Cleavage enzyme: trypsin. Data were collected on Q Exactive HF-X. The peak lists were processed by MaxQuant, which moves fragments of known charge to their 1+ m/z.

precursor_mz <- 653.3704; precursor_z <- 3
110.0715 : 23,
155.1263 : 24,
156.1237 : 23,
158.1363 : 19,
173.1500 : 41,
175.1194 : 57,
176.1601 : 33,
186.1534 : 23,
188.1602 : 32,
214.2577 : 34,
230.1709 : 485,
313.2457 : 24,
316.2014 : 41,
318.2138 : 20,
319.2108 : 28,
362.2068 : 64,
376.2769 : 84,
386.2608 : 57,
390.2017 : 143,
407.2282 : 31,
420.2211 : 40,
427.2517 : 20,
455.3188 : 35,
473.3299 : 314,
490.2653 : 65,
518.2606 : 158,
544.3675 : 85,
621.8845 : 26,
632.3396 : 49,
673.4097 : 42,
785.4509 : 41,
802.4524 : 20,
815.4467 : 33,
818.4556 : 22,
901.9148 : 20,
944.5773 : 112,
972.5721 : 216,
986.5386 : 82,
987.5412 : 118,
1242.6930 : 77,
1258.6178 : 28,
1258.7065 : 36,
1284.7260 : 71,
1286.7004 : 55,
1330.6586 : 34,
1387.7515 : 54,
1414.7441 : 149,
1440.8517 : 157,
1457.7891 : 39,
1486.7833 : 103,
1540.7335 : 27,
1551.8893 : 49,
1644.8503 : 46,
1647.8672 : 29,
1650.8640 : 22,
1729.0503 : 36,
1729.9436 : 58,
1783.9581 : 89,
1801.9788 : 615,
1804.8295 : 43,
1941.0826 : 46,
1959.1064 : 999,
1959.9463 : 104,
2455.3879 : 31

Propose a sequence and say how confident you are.
#1 [TMT6plex]-C[Carbamidomethyl]QPK[TMT6plex]PSEEAPK[TMT6plex], 0.99

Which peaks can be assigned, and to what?
y1: 376.2769
y2: 473.3299
y3: 544.3675
y4: 673.4097
y5: 802.4524
y7: 986.5386
y9: 1440.8517
b1: 390.2017
b2: 518.2606
b4: 972.5721
b8: 1414.7441
y2-H2O: 455.3188
y10-NH3: 1551.8893
a1: 362.2068
a2: 490.2653
a4: 944.5773
tag ion: 230.1709

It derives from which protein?
Coiled-coil domain-containing protein 86 (CCDC86, Q9H6F5), residues 116 to 126.

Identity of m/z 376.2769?
The m/z 376.2769 peak is y1, meaning the last residue (K), charge 1+.

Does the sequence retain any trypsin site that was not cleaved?
It has none.